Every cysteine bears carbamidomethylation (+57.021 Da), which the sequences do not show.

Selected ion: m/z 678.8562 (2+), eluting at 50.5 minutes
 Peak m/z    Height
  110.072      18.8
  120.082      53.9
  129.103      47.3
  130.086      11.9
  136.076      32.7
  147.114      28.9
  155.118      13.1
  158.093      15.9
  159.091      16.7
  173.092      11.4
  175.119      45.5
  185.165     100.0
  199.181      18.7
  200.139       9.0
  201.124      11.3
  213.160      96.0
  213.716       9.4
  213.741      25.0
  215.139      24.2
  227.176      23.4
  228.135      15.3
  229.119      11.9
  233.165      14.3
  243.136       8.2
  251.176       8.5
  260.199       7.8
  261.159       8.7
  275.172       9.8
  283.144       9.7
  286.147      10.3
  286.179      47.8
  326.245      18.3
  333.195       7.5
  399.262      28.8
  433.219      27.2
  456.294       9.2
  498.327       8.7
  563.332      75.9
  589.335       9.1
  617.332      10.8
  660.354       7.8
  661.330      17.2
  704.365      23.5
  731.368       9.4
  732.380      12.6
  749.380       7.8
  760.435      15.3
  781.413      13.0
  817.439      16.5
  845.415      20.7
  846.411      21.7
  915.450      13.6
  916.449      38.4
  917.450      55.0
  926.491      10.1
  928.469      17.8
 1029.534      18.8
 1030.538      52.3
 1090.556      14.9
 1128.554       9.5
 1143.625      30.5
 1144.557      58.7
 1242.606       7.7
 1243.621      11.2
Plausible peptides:
1. IVSEFTYIEQK | secure
Modifications: none; Calculated mass: 1355.6973 Da; Mass error: +0.4 ppm; Explained intensity: 32%; Bonds covered: 5 of 10; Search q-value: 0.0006; Taxon: Danio rerio; Specificity: one end was not made by the enzyme; Residues the ladder does not order: S3-F5, T6-E9
Matched peaks: 185.165 = a_2, 213.160 = b_2, 1144.557 = y_9, 120.082 = imm F, 129.103 = y_1-18, 136.076 = imm Y, 147.114 = y_1, 781.413 = y_6, 130.086 = y_1-17, 1243.621 = y_10, 275.172 = y_2

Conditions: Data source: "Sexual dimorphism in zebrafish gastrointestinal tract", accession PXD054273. This one is from Danio rerio. Recorded for this sample: material: gastrointestinal tract. The enzyme used for digestion was trypsin. Instrument and fragmentation method: Q Exactive HF, HCD.